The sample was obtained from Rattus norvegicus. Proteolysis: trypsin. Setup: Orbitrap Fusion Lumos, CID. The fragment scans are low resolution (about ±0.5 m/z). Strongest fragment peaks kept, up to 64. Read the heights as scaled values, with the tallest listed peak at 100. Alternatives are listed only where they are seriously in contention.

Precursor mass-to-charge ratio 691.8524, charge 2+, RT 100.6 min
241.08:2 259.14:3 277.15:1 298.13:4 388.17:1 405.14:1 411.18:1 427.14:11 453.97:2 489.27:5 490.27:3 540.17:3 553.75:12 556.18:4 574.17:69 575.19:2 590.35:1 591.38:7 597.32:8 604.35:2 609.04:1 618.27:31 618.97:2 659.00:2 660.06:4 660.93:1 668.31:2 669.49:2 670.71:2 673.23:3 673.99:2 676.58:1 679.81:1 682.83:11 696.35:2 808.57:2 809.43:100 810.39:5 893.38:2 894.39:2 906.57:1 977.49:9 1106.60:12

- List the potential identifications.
  [TMT6plex]-HTEVLPAEEE, probability 99%

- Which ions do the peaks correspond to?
  809.43 -> b5, 574.17 -> y5, 618.27 -> b9++, 553.75 -> b8++, 1106.60 -> b8, 682.83 -> parent-H2O++, 977.49 -> b7, 597.32 -> b3, 810.39 -> b5 M+1, 489.27 -> b7++, 556.18 -> y5-H2O, 259.14 -> y2-H2O, 575.19 -> y5 M+1